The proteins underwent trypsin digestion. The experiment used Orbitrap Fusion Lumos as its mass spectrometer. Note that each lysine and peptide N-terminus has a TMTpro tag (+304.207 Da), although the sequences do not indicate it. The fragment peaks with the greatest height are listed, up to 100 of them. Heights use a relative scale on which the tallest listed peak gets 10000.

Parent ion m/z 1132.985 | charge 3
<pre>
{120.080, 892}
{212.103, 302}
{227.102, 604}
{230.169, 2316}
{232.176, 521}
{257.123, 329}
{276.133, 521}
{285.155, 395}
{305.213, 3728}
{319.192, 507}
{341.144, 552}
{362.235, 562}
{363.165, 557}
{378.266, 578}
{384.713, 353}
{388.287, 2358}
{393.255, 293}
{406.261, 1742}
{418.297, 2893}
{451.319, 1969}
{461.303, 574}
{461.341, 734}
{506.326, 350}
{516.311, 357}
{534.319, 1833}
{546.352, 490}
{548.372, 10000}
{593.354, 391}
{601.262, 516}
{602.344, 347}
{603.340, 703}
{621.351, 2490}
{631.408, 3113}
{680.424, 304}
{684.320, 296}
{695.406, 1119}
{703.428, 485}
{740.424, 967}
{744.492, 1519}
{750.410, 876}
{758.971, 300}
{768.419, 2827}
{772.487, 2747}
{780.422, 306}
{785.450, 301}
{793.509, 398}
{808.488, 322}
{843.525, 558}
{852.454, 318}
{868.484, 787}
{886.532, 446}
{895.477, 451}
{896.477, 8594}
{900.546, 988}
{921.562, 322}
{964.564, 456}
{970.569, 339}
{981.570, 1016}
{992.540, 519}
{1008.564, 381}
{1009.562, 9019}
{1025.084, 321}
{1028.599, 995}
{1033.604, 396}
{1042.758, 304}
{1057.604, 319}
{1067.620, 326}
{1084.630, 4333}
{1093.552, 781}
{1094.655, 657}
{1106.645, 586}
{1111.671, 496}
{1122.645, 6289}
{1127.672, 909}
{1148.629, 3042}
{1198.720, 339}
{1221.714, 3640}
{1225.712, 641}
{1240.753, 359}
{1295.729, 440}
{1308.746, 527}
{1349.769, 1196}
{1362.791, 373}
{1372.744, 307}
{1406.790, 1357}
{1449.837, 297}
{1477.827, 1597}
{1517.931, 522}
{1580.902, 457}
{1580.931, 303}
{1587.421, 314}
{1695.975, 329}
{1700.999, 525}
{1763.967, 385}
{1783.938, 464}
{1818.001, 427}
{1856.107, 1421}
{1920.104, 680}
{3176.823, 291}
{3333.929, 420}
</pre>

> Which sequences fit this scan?
* TQSFQLIVQGAPELKPNEIM(ox)PK (firm, 99%)

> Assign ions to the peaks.
120.080 immonium F | 212.103 int. PN | 227.102 int. PE | 257.123 int. QGA | 276.133 int. FQ | 285.155 int. VQG | 305.213 intact tag | 341.144 int. PNE | 363.165 int. QSF | 378.266 a1 | 406.261 b1 | 451.319 y1 | 506.326 a2 | 516.311 b2-18 | 534.319 b2 | 548.372 y2 | 593.354 a3 | 601.262 int. PNEIM(ox) | 603.340 b3-18 | 621.351 b3 | 631.408 y3-64 | 695.406 y3 | 740.424 a4 | 744.492 y4-64 | 750.410 b4-18 | 768.419 b4 | 772.487 int. PELK | 808.488 y4 | 868.484 a5 | 896.477 b5 | 981.570 a6 | 992.540 b6-17 | 1009.562 b6 | 1084.630 y7-64 | 1094.655 a7 | 1122.645 b7 | 1148.629 y7 | 1221.714 b8 | 1349.769 b9 | 1406.790 b10 | 1449.837 a11 | 1477.827 b11 | 1580.931 y8 | 1856.107 y11-64 | 1920.104 y11

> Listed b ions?
b1, b2, b3, b4, b5, b6, b7, b8, b9, b10 and b11.

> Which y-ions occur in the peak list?
y1, y2, y3, y4, y7, y8 and y11.

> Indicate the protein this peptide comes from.
Basal cell adhesion molecule (Bcam, Q9R069), residues 431 to 452.

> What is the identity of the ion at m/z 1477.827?
The signal at m/z 1477.827 is annotated b11: the first 11 residues (TQSFQLIVQGA), charge 1+.